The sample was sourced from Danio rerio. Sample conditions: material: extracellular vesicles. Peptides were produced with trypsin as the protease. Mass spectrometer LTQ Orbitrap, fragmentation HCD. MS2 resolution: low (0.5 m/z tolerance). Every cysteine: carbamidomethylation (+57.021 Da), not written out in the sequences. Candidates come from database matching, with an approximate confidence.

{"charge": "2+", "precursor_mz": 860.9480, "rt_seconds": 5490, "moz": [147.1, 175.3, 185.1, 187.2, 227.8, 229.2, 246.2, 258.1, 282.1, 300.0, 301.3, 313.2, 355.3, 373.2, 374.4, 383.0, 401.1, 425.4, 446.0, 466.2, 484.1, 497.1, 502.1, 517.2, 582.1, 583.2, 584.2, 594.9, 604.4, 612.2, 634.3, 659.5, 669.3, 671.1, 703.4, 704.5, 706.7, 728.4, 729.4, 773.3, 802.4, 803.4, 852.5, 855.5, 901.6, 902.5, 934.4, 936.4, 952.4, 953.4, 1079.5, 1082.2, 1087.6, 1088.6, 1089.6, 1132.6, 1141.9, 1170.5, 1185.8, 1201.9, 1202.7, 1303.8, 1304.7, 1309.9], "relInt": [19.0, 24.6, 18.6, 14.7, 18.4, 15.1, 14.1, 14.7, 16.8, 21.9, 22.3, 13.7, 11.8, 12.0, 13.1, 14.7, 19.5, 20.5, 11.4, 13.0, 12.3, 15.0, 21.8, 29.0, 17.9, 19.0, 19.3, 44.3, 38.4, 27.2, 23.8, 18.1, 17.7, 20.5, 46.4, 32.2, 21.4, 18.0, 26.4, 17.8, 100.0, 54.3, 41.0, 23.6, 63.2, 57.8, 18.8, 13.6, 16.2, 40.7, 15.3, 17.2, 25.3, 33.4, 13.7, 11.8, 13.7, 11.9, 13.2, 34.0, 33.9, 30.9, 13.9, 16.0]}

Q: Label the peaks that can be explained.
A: 246.2 -> y(2) +AR | 517.2 -> y(5) +ATV | 604.4 -> y(6) +S | 703.4 -> y(7) +V | 802.4 -> y(8) +V | 901.6 -> y(9) +V | 1087.6 -> y(10) +W | 1201.9 -> y(11) +N | 634.3 -> b(6) | 229.2 -> y(2)-NH3 | 401.1 -> b(4)-H2O | 803.4 -> y(8) 13C

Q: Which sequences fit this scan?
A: DTTTTNWVVVSATVAR
Est. probability: 0.99

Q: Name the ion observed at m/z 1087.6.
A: m/z 1087.6, ion y(10), the last 10 residues (WVVVSATVAR), charge 1+.